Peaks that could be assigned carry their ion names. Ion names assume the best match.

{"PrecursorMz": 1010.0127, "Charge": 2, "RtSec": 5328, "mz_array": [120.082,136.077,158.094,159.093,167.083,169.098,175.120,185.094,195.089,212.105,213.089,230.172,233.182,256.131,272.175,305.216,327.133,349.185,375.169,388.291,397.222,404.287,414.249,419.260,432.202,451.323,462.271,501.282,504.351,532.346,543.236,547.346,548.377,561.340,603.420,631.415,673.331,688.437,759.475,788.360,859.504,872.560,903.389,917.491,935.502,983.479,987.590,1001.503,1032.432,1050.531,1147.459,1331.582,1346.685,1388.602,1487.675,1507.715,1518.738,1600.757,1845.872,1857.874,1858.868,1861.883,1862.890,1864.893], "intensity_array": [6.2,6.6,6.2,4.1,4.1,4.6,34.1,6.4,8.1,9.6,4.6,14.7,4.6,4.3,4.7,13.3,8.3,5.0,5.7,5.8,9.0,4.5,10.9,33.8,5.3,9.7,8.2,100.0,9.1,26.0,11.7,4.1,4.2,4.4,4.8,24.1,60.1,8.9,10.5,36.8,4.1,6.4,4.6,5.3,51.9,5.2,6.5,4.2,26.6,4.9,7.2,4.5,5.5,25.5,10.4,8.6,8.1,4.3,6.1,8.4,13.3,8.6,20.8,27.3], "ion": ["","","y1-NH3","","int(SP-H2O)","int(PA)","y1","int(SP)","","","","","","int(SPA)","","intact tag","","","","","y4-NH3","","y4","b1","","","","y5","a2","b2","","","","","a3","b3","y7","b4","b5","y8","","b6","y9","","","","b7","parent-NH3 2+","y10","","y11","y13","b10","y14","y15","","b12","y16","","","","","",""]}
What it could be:
#1 [+304.2071]-NLVGALDEDDGDSPAAR [99%]
Mods: a TMTpro tag on the N-terminus | Calculated mass: 2017.9877 Da | Precursor error: +11.5 ppm | Share of listed intensity explained: 63% | Backbone bonds with an ion: 13 of 16 | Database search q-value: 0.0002 | Protein: Ankyrin repeat domain-containing protein SOWAHC (Sowahc, Q8C0J6) | Protein positions: 379-395 | Protein's organism: Mus musculus | Precursor neutral mass: 2018.011 Da | Stretches of unproven order: G11-D12, P14-A16

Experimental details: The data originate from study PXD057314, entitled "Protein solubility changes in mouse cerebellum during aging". Species of origin: Mus musculus. Tissue fractions separated on short gels, in-gel trypsin digestion, TMT 18-plex labelling, pooling, basic pH RP offline fractionation, then nano C18 RP LC-MS/MS (90 min) on Orbitrap Exploris 480 in data-dependent HCD mode. Conditions of this sample: run type: fraction series; material: cerebellum; fraction: 42. Enzyme: trypsin. Spectra were acquired by HCD fragmentation; the instrument was Orbitrap Exploris 480.